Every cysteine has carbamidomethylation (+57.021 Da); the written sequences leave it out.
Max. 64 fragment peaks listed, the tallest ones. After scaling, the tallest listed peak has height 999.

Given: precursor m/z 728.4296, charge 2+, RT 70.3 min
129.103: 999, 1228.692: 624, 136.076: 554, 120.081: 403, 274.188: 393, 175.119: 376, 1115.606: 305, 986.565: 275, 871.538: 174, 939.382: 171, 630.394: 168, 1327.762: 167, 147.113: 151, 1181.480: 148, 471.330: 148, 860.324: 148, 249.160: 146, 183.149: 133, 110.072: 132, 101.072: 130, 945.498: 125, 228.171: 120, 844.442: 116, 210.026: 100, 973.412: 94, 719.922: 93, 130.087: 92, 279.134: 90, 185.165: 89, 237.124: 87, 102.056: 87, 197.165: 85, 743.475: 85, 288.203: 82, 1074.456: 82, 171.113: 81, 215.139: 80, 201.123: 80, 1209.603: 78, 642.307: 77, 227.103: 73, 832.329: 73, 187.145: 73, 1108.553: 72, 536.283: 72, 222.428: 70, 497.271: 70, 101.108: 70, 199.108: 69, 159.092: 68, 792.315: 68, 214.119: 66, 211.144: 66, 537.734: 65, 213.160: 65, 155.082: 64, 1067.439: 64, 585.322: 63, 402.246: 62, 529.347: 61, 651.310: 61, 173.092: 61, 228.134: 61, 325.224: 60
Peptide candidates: {"KVLEDQLTQILR": "secure, 99%"}
Mass error: -0.7 ppm
Matched intensity: 32%
Protein's organism: Homo sapiens
Observed mass: 1454.845 Da
Peak annotations: y10 = 1228.692; y1 = 175.119; y9 = 1115.606; y8 = 986.565; y7 = 871.538; y5 = 630.394; y11 = 1327.762; Imm-Q = 101.072; b2 = 228.171; precursor-NH3(2+) = 719.922; Imm-E = 102.056; y6 = 743.475; y2 = 288.203; a1 = 101.108; b2-NH3 = 211.144; b5 = 585.322; y4 = 529.347

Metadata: The material is from Homo sapiens. Conditions of this sample: material: bladder tissue; method: LC-MS/MS, Q Exactive HF. The protease used was trypsin. Method used for fragmentation: HCD.